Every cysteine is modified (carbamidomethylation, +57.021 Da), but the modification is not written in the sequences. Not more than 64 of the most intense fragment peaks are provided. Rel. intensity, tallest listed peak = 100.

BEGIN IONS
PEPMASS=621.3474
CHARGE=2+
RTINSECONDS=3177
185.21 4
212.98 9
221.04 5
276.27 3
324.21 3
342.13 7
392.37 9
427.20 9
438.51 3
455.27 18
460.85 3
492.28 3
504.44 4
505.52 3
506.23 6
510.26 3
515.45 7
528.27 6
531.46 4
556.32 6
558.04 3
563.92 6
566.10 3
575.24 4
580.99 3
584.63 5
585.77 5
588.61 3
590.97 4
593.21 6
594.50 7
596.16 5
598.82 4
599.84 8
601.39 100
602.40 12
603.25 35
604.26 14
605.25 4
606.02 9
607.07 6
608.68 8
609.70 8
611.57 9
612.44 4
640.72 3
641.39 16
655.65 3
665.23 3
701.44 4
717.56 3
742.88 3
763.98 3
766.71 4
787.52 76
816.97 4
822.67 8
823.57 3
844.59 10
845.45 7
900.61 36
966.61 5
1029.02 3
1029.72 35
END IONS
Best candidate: VIEIWPDLTR
Match confidence: confident
Next best: none found
Mods: none | Molecular formula: C58H92N14O16 | Monoisotopic mass: 1240.6816 Da | Mass error: -1.1 ppm | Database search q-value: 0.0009 | Order taken from the database: V1-I2, D7-L8, T9-R10
Fragment matches: 276.27 y2, 504.44 y4, 601.39 y5, 787.52 y6, 900.61 y7, 1029.72 y8, 212.98 b2, 342.13 b3, 455.27 b4, 641.39 b5, 966.61 b8, 324.21 b3-18, 185.21 a2, 427.20 a4, 602.40 y5 M+1

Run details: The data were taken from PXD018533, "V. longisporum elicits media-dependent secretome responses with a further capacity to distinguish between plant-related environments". The sample derives from Verticillium longisporum. Conditions of this sample: strain: Vl43; material: culture supernatant (exoproteome); medium: simulated xylem medium; time: 4 days in test medium after 4 days pre-culture. The digestion used trypsin. Acquisition: CID on LTQ Orbitrap Velos. Fragments were measured at unit resolution, so match them within 0.5 m/z.